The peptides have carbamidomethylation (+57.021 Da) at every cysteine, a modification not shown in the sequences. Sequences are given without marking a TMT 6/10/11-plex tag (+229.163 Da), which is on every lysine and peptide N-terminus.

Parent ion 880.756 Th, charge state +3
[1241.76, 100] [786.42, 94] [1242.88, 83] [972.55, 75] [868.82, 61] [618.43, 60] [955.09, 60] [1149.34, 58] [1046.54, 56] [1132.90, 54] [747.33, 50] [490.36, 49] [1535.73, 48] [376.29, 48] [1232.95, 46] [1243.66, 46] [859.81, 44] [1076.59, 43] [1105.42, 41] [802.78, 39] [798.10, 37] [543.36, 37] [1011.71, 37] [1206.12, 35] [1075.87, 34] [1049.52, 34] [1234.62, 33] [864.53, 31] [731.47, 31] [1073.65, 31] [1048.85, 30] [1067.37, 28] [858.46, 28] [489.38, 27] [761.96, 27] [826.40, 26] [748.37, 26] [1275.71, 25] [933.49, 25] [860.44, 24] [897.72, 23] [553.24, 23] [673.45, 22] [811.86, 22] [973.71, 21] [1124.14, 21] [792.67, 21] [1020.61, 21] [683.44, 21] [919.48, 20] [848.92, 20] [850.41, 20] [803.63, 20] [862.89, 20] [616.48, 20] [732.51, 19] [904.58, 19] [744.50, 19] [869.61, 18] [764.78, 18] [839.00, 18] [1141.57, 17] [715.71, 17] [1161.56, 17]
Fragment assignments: [(376.29, "y1"), (490.36, "y2"), (618.43, "y3"), (747.33, "y4"), (933.49, "y6"), (1105.42, "y8"), (553.24, "y8 2+"), (1234.62, "y9"), (683.44, "y10 2+"), (673.45, "b4"), (786.42, "b5"), (972.55, "b6"), (1073.65, "b7"), (1275.71, "b9"), (1535.73, "b11"), (1075.87, "b17 2+"), (1132.90, "b18 2+"), (858.46, "y5-H2O"), (1124.14, "b18-H2O 2+"), (748.37, "y4 M+1"), (973.71, "b6 M+1")]
Ranking:
- DNLTLWTSDMQ[Deamidated]GDGEEQNK: very high
Mods: deamidation on Q11
Elemental formula: C105[13C]8H176N26[15N]2O42S
Theoretical neutral mass: 2639.2427 Da
Intensity explained: 37%
Backbone bonds with an ion: 12 of 18
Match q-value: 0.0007
From protein: 14-3-3 protein epsilon (YWHAE, P62258)
Position in protein: 226-244
Neutral mass: 2639.246 Da
Order taken from the database: D1-T4, S8-D9, G12-D13, G14-E15

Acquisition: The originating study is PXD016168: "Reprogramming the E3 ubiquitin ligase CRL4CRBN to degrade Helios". Material from Homo sapiens was analysed. Sample details: run type: fraction series; strain: Jurkat; material: cells; health: T-cell acute lymphoblastic leukemia cell line; time: 4 hours; tmt channels: vehicle (DMSO) x3, ALV1 1 µM, ALV2 1 µM; fraction: 10. The digesting enzyme was trypsin. MS/MS on Orbitrap Fusion Lumos, fragmentation by CID. Expect fragment mass errors of up to 0.5 m/z.